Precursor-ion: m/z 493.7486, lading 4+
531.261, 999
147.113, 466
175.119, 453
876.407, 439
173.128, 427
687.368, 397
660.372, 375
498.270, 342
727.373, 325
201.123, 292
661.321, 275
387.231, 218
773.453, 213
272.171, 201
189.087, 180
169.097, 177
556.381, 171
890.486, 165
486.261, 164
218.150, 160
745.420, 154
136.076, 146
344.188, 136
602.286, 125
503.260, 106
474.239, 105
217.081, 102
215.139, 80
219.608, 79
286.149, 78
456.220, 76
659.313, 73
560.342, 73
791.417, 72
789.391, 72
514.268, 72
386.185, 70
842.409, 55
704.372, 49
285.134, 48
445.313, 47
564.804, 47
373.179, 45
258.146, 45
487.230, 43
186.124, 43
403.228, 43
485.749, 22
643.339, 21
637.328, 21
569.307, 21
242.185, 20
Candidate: RESTGAGANTHVETETLAK
Match confidence: 0.99
Mods: none
Elemental formula: C80H134N26O32
Matched intensity: 33%
Cleavages seen: 12 of 18
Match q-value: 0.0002
Precursor neutral mass: 1970.965 Da
Residues the ladder does not order: R1-E2, A8-N9, E13-L17
Marked peaks: 147.113 [y1] | 201.123 [y2-NH3] | 218.150 [y2] | 286.149 [b2] | 373.179 [b3] | 456.220 [b4-H2O] | 474.239 [b4] | 503.260 [a5] | 514.268 [y9++] | 531.261 [b5] | 564.804 [y10++] | 602.286 [b6] | 659.313 [b7] | 791.417 [y7] | 890.486 [y8]

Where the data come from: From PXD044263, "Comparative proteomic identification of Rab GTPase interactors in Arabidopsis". Taxon: Arabidopsis thaliana. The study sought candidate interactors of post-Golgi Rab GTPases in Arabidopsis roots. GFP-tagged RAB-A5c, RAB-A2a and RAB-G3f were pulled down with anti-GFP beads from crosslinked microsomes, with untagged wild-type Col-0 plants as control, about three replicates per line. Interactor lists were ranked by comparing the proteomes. Sample conditions: strain: Col-0; material: roots; treatment: naphthyl acetic acid; dose: 5 µM; time: 3 days after treatment (17 days growth); medium: 0.3x Murashige and Skoog, 1% sucrose, liquid; extract: anti-GFP co-immunoprecipitation of crosslinked microsomes. Proteolysis: trypsin. Spectra from Q Exactive.